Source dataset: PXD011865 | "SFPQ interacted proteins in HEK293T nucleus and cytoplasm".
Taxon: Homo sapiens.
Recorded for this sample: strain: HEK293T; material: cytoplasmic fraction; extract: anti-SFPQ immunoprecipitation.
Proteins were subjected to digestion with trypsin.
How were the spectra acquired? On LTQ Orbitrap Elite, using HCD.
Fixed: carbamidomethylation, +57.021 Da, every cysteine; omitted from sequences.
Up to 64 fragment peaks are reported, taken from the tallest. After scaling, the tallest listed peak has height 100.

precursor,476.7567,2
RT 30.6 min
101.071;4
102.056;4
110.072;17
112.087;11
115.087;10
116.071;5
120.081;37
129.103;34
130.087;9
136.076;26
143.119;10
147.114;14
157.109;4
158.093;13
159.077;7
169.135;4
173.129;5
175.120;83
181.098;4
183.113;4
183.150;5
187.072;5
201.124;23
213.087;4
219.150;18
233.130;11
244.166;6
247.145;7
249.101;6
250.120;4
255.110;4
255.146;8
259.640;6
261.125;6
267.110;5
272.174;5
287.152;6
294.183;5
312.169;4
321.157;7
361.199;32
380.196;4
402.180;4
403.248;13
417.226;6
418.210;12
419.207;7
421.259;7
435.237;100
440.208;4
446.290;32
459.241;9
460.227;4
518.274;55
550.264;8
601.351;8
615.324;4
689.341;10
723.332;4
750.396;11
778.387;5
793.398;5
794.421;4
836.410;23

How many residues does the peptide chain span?
Residue count: 7.

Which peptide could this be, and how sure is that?
* VFRDPYR (95%)

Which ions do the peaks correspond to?
435.237: y3
175.120: y1
518.274: b4
120.081: immonium F
136.076: immonium Y
836.410: y6-NH3
219.150: a2
403.248: b3
158.093: y1-NH3
418.210: y3-NH3
750.396: a6
233.130: internal-PY-CO
112.087: immonium R-NH3
689.341: y5-NH3
550.264: y4
247.145: b2
321.157: y2-NH3
419.207: internal-FRD
261.125: internal-PY
417.226: y3-H2O
259.640: b4++
778.387: b6
615.324: b5
213.087: internal-DP
157.109: y1-H2O

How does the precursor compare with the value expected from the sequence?
The theoretical value, m/z 476.7536, yields a relative error of +6.5 ppm.

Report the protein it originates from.
Large ribosomal subunit protein uL2 (RPL8, P62917), residues 62 to 68.